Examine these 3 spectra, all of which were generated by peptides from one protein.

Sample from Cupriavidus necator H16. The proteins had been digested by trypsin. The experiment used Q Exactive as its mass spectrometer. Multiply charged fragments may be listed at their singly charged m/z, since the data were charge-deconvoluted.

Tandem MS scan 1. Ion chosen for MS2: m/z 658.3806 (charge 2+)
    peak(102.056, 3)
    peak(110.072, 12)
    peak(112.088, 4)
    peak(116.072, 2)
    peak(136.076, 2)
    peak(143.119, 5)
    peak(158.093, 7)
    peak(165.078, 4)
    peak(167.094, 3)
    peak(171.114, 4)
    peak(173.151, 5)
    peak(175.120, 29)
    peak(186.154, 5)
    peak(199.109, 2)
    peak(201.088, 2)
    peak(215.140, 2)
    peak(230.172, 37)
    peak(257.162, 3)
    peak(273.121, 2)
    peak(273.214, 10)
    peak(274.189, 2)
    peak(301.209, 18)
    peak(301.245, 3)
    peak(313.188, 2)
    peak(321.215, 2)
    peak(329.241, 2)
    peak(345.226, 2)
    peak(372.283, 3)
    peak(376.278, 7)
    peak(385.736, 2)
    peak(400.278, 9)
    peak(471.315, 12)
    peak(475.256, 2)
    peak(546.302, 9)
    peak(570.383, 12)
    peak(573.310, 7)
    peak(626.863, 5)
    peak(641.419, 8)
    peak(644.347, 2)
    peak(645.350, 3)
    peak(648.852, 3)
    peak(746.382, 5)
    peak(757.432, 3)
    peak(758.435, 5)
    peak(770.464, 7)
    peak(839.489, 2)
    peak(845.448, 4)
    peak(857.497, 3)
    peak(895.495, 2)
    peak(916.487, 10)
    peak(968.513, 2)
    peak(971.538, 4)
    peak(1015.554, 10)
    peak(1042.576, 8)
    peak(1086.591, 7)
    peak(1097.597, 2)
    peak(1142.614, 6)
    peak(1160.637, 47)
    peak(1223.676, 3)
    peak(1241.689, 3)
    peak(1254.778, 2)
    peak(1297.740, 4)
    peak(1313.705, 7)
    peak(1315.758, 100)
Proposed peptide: [TMT6plex]-AVAVAESNAVR 99%
Marked peaks:
1315.758: precursor+
230.172: whole tag
175.120: y1+
301.209: b1+
570.383: b4+
471.315: b3+
1015.554: y10+
273.214: a1+
916.487: y9+
400.278: b2+
546.302: y5+
1042.576: b9+
641.419: b5+
770.464: b6+
158.093: y1-NH3+
746.382: y7+
845.448: y8+
112.088: imm R-NH3
971.538: b8+
372.283: a2+
857.497: b7+
257.162: y2-NH3+
102.056: imm E
273.121: internal SNA
839.489: b7-H2O+
274.189: y2+
345.226: y3+

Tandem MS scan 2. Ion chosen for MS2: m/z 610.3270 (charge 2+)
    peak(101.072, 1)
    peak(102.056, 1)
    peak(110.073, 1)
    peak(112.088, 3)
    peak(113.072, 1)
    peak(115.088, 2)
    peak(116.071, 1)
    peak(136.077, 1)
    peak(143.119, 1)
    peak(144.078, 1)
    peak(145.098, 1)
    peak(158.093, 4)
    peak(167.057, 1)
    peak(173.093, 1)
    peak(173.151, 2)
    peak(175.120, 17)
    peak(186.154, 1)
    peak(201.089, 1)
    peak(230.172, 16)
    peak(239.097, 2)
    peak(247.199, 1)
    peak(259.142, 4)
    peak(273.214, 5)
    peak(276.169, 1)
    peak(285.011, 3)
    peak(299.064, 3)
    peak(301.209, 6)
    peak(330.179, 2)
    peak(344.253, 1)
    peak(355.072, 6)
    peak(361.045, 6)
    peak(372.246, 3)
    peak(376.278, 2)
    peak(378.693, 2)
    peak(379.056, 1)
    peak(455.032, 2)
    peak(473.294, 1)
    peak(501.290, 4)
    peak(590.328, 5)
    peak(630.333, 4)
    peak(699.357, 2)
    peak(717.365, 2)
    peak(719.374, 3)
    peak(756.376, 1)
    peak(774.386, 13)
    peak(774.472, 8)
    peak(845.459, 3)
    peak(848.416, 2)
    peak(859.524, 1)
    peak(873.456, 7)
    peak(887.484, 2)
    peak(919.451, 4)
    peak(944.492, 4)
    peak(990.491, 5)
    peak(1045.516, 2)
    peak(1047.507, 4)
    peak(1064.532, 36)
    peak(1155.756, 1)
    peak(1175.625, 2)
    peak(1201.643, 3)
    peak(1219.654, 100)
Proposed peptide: [TMT6plex]-AAEESGVATR 99%
Marked peaks:
1219.654: precursor+
175.120: y1+
230.172: whole tag
774.386: b6+
873.456: b7+
301.209: b1+
590.328: y6+
273.214: a1+
630.333: b4+
919.451: y9+
944.492: b8+
501.290: b3+
259.142: y2-NH3+
158.093: y1-NH3+
372.246: b2+
112.088: imm R-NH3
845.459: a7+
719.374: y7+
330.179: y3-NH3+
699.357: b5-H2O+
848.416: y8+
717.365: b5+
102.056: imm E
276.169: y2+
756.376: b6-H2O+
473.294: a3+
344.253: a2+

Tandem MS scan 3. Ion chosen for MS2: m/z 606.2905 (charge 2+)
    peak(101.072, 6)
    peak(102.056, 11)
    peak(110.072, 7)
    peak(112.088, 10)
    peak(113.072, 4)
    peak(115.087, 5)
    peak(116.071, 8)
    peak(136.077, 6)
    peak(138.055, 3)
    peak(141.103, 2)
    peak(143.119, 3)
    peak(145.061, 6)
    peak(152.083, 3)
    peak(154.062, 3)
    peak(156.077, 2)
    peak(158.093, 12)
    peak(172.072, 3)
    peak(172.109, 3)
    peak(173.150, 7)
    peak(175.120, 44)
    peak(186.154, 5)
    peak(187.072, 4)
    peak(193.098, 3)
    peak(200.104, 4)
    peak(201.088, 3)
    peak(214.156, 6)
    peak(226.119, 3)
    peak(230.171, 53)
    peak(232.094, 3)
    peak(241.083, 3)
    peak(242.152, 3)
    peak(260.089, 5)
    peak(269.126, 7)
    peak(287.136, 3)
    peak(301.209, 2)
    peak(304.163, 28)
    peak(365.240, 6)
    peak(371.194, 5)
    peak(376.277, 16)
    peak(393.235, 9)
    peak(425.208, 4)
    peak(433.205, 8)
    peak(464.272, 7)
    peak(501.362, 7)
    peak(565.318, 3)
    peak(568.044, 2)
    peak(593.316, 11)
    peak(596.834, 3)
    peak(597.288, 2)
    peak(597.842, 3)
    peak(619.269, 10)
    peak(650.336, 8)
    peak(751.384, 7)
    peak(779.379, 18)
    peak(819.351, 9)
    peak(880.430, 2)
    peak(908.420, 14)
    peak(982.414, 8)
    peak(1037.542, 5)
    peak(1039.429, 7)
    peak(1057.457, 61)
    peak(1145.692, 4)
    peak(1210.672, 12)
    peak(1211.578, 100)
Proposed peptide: [TMT6plex]-YAEGEEER 99%
Marked peaks:
1211.578: precursor+
230.171: whole tag
175.120: y1+
304.163: y2+
779.379: b5+
908.420: b6+
158.093: y1-NH3+
593.316: b3+
102.056: imm E
619.269: y5+
112.088: imm R-NH3
393.235: b1+
819.351: y7+
650.336: b4+
433.205: y3+
464.272: b2+
751.384: a5+
136.077: imm Y
365.240: a1+
287.136: y2-NH3+
565.318: a3+
597.288: precursor-H2O++
880.430: a6+

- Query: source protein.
  Malic enzyme (NADP) (maeB, Q0KCX7).

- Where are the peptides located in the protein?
  AAEESGVATR (414-423), YAEGEEER (462-469), AVAVAESNAVR (763-773).

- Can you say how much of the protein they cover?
  Covered residues: 29/773 (4%).